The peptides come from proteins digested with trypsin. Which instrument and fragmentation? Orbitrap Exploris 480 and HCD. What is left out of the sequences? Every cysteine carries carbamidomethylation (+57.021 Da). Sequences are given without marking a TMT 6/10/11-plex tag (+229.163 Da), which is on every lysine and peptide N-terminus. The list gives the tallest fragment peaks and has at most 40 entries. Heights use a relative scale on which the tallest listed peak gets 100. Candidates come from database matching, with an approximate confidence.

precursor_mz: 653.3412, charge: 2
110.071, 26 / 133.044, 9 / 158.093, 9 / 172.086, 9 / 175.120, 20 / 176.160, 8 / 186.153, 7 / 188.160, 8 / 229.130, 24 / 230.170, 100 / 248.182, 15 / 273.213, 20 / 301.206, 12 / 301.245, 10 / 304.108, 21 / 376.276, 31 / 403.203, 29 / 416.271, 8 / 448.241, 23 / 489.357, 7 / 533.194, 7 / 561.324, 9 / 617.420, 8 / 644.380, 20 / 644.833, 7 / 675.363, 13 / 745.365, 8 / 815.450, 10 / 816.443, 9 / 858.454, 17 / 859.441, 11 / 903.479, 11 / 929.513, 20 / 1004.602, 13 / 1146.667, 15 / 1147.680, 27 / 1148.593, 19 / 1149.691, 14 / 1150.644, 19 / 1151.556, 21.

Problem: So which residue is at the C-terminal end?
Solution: Arginine, i.e. R.

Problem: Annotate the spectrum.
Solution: 175.12 (y1); 403.20 (y3); 745.37 (y6); 858.45 (y7); 448.24 (b1); 561.32 (b2); 675.36 (b3); 903.48 (b5); 158.09 (y1-17); 644.83 (prec-17^2+); 230.17 (whole tag)

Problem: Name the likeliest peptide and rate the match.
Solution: W[Dioxidation]INLDNNR
How sure: 0.90
Close rivals: -